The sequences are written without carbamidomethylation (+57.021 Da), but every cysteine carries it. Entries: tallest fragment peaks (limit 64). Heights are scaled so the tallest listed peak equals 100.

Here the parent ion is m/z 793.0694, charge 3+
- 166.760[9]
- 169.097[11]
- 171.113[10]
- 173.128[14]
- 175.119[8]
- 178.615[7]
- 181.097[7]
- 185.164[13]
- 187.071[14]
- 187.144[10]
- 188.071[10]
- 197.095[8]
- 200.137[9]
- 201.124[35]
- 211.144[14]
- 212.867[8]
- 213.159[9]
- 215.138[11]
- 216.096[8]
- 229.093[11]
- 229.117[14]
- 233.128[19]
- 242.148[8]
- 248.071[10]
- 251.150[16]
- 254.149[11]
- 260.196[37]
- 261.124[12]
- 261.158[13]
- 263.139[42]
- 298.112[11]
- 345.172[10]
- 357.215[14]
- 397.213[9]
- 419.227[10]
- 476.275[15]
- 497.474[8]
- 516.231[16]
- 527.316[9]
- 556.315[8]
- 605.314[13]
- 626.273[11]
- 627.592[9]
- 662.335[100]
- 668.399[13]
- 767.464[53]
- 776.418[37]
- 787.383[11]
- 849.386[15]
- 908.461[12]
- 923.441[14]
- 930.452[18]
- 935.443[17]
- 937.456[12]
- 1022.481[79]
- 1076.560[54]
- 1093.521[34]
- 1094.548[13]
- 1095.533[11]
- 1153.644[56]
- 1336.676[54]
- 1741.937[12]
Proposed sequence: KTDPILVSLGEMASCIGETDLK
Chance of being right: 0.99
Modified residues: only the fixed ones; Precursor error: -2.2 ppm; Share of listed intensity explained: 37%; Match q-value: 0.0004; Source protein: Acyl-CoA synthetase family member 2, mitochondrial (NEMVEDRAFT_v1g219471, A7SYF0); Residues: 153-174; Measured neutral mass: 2376.186 Da; Order not shown by the fragments: K1-L6, S8-E11, C15-I16, T19-D20, L21-K22
Interpreted peaks: {"y2": 260.196, "y3-H2O": 357.215, "y4": 476.275, "y5": 605.314, "y6": 662.335, "b6": 668.399, "b7": 767.464, "y8": 935.443, "y9": 1022.481, "y10": 1093.521, "b11": 1153.644}

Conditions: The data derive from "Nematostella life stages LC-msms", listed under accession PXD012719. The sample was prepared from Nematostella vectensis. Protein cleavage by trypsin. Measurements were performed with Q Exactive as the instrument. Fragment peaks have been charge-reduced to 1+ wherever their charge could be determined.